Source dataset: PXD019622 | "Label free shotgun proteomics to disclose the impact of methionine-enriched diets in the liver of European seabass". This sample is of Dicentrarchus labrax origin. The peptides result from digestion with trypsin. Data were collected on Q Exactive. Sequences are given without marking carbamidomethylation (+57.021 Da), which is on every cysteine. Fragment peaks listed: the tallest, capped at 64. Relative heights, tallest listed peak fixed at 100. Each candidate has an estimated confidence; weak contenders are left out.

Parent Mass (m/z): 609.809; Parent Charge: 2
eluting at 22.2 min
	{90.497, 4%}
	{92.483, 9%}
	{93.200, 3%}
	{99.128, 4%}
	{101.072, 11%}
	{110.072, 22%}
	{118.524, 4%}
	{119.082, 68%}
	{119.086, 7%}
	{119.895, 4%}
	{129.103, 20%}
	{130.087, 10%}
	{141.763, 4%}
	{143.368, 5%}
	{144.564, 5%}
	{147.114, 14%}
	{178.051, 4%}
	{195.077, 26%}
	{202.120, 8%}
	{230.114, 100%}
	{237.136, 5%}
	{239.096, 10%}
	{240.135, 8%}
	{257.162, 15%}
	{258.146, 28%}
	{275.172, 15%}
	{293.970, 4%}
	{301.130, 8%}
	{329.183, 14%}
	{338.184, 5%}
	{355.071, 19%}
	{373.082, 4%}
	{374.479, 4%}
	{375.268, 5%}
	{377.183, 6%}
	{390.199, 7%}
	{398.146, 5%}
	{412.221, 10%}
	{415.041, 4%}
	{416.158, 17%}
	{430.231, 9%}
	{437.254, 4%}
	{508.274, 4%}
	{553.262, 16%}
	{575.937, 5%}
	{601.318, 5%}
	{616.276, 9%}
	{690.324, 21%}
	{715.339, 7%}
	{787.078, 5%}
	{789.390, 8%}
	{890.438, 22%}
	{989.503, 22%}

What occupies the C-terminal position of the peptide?
Lysine, i.e. K.

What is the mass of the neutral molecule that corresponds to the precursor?
Computed: 1217.603 Da. Method: (m/z − 1.00728) × 2.

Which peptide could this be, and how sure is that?
TQVTVHYDQK
Match probability: 0.99

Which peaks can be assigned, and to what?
{"Imm-Q": 101.072, "Imm-H": 110.072, "y1-H2O": 129.103, "y1-NH3": 130.087, "y1": 147.114, "a2": 202.120, "b2": 230.114, "int. VH": 237.136, "y2-H2O": 257.162, "y2-NH3": 258.146, "y2": 275.172, "int. HY": 301.130, "b3": 329.183, "int. TVH": 338.184, "y3": 390.199, "b4-H2O": 412.221, "int. HYD": 416.158, "b4": 430.231, "int. VTVH": 437.254, "y4": 553.262, "y5": 690.324, "y6": 789.390, "y7": 890.438, "y8": 989.503}

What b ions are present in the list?
b2, b3 and b4.